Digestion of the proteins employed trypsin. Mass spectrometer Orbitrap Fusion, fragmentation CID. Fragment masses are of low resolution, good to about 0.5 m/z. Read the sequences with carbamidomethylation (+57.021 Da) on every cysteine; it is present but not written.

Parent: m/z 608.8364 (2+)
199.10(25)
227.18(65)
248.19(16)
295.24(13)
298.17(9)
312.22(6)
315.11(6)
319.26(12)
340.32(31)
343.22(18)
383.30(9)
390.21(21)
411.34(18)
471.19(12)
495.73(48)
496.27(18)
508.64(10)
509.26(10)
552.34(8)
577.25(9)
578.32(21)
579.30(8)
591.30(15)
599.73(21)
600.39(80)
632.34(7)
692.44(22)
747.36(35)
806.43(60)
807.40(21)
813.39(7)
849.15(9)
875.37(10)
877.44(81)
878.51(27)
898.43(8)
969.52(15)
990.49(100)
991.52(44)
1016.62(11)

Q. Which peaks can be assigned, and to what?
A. 990.49 y10, 877.44 y9, 227.18 b2, 806.43 y8, 495.73 y10^2, 991.52 y10 isotope, 340.32 b3, 878.51 y9 isotope, 199.10 a2, 692.44 y7, 578.32 y6, 807.40 y8 isotope, 599.73 parent-H2O^2, 390.21 y4, 411.34 b4, 248.19 y2, 969.52 b10, 319.26 y3, 383.30 a4, 552.34 y11^2, 898.43 b9, 579.30 y6 isotope, 312.22 a3

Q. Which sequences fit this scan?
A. ILIANNGMAATK (confidence 99%)

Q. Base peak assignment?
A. m/z 990.49 is identified as y10, representing the last 10 residues (IANNGMAATK), charge 1+.

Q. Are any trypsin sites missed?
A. None.

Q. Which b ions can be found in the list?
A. b2, b3, b4, b9 and b10.

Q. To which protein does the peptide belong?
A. Acetyl-CoA carboxylase (AB1Y20_000719, A0AB34K683), residues 23 to 34.